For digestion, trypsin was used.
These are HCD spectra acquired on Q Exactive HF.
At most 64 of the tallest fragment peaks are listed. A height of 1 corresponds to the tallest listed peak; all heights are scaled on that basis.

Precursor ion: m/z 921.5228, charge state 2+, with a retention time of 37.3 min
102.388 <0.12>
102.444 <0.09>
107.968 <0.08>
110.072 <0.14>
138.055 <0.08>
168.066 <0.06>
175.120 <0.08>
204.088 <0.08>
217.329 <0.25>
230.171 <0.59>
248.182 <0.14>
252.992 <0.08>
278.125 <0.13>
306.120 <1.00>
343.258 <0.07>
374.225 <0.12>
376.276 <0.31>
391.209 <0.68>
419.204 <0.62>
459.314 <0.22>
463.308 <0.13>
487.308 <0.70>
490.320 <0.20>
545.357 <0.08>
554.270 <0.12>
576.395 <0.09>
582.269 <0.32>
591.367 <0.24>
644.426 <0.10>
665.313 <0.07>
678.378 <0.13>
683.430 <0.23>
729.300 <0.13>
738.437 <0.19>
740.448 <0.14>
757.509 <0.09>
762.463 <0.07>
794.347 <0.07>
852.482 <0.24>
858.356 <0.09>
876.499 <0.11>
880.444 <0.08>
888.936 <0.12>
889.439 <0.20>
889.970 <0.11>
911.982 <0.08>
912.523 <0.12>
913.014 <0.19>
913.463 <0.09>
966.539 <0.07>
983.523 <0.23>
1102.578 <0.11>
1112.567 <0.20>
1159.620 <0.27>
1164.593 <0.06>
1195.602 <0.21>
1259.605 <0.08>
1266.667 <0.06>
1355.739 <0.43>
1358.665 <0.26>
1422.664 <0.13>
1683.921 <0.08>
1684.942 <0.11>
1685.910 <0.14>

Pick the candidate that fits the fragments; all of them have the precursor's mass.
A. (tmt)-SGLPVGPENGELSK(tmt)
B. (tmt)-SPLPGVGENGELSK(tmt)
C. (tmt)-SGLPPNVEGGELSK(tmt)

A, peptide (tmt)-SGLPVGPENGELSK(tmt). Matched b and y ions per candidate: 15 for A, 7 for B and 9 for C.

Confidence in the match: almost certain
Interpreted peaks:
230.171: cleaved tag
374.225: b2
376.276: y1
459.314: a3
463.308: y2
487.308: b3
576.395: y3
678.378: y11^2
683.430: b5
740.448: b6
762.463: y5
876.499: y6
912.523: precursor-H2O^2
913.014: precursor-NH3^2
966.539: b8
1102.578: y8
1159.620: y9
1266.667: b11
1355.739: y11